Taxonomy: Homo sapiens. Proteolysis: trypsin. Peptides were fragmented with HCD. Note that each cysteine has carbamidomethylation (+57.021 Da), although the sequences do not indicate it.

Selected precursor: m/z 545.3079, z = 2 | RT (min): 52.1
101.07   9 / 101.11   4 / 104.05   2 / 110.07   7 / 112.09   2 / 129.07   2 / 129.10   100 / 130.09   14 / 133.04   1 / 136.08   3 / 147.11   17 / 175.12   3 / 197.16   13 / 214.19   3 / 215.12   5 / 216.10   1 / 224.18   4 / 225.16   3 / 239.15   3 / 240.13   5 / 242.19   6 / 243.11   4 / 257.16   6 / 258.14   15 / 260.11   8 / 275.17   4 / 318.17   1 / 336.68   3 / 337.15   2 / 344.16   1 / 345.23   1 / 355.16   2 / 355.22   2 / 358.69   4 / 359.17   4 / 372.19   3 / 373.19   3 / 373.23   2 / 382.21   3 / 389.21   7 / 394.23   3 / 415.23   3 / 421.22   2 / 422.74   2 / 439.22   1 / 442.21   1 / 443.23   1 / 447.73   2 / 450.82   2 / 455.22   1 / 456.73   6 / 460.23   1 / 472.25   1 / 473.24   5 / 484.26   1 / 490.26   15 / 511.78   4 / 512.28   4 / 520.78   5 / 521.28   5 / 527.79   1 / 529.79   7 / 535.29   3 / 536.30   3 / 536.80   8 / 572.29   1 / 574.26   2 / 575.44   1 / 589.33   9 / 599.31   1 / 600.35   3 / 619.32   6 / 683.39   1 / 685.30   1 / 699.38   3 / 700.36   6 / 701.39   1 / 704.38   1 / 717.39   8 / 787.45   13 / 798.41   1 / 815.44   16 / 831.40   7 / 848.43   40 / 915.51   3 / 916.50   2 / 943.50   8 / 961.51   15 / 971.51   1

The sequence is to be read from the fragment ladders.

Converting the precursor at m/z 545.3079 (2+) to neutral mass gives 1088.601 Da.

From a start of water plus a proton (19.018), the y ions read from the C-terminal end:
y1 147.11: +128.09 = K
y2 275.17: +128.06 = Q
y3 389.21: +114.04 = N
y4 490.26: +101.05 = T
y5 589.33: +99.07 = V
y6 717.39: +128.06 = Q
y7 848.43: +131.04 = M
y8 961.51: +113.08 = L/I
The last y ion falls 128.10 short of MH+, which corresponds to K

b ladder as read from the N-terminus, with a proton (1.007) as the base:
b2 242.19: +241.18 = tentatively K + L/I, order unknown
b3 373.23: +131.04 = M
b5 600.35: +227.12 = tentatively A + R, or L/I + N, or Q + V, order unknown
b7 815.44: +215.09 = tentatively N + T, or Q + S, order unknown
b8 943.50: +128.06 = Q
MH+ less water exceeds the last b ion by 128.10, corresponding to K

Assigned peptide KIMQVTNQK, theoretical mass 1088.601 Da. Telling L from I takes more than these masses.

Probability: 0.99
Fragment annotation:
101.07	immonium Q
101.11	a1
104.05	immonium M
129.10	y1-H2O
130.09	y1-NH3
147.11	y1
214.19	a2
216.10	internal-TN
224.18	b2-H2O
225.16	b2-NH3
242.19	b2
243.11	internal-NQ
257.16	y2-H2O
258.14	y2-NH3
260.11	internal-MQ
275.17	y2
344.16	internal-TNQ
345.23	a3
355.22	b3-H2O
359.17	internal-MQV
372.19	y3-NH3
373.19	internal-IMQ
373.23	b3
389.21	y3
443.23	internal-QVTN
460.23	internal-MQVT
472.25	b8^2
473.24	y4-NH3
484.26	b4-NH3
490.26	y4
536.80	p-NH3^2
589.33	y5
600.35	b5
683.39	b6-H2O
699.38	y6-H2O
700.36	y6-NH3
717.39	y6
787.45	a7
798.41	b7-NH3
815.44	b7
831.40	y7-NH3
848.43	y7
915.51	a8
943.50	b8
961.51	y8